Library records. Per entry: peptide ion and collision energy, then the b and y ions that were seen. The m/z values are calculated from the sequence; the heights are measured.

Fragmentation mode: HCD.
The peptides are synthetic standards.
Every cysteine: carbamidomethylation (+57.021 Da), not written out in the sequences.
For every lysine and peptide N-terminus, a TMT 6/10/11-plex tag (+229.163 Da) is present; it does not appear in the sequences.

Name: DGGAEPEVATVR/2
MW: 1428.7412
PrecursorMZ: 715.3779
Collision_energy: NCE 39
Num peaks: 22
175.119 75 y1
274.187 11 y2
345.197 45 b1
375.235 8 y3
402.219 10 b2
446.272 10 y4
459.240 16 b3
530.277 34 b4
545.341 38 y5
659.320 100 b5
674.383 2 y6
756.373 5 b6
771.436 60 y7
885.415 51 b7
900.479 5 y8
971.516 3 y9
984.484 11 b8
1028.537 4 y10
1055.521 8 b9
1085.559 36 y11
1156.568 4 b10
1255.637 4 b11

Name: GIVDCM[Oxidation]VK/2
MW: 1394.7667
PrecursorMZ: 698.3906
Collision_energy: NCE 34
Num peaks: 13
287.192 32 b1
376.276 61 y1
400.276 62 b2
475.344 19 y2
499.344 35 b3
614.371 100 b4
622.380 6 y3
774.402 12 b5
782.410 17 y4
897.437 7 y5
921.437 5 b6
996.506 5 y6
1020.506 5 b7

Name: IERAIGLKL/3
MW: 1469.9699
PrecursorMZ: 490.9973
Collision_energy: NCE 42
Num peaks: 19
132.102 6 y1
314.703 45 b3^2
343.254 41 b1
350.221 7 b4^2
406.763 3 b5^2
435.274 10 b6^2
472.297 37 b2
489.360 59 y2
491.816 11 b7^2
500.347 21 y7^2
564.869 13 y8^2
628.398 5 b3
659.465 100 y4
699.435 4 b4
772.549 16 y5
812.519 2 b5
843.586 12 y6
869.541 7 b6
982.625 10 b7

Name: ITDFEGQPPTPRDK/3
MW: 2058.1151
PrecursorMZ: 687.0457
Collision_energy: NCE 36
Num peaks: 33
343.254 57 b1
372.732 15 y4^2
376.276 63 y1
444.302 14 b2
471.782 3 y6^2
491.303 11 y2
520.309 90 y7^2
559.329 100 b3
584.338 6 y8^2
612.849 53 y9^2
677.370 12 y10^2
706.397 35 b4
744.457 12 y4
750.904 91 y11^2
784.917 4 b12^2
808.418 20 y12^2
835.440 44 b5
842.431 20 b13^2
845.504 2 y5
858.941 81 y13^2
892.461 31 b6
942.557 26 y6
1020.520 76 b7
1039.610 73 y7
1117.573 2 b8
1167.668 2 y8
1214.625 1 b9
1224.690 12 y9
1315.673 2 b10
1353.732 5 y10
1500.801 2 y11
1615.828 1 y12
1716.875 3 y13

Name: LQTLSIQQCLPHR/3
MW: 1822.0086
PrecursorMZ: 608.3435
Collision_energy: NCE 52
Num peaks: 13
175.119 67 y1
205.119 2 y3^2
312.178 12 y2
343.254 84 b1
409.231 40 y3
471.313 100 b2
522.315 7 y4
572.361 72 b3
682.345 7 y5
685.445 22 b4
772.477 16 b5
810.404 4 y6
938.463 2 y7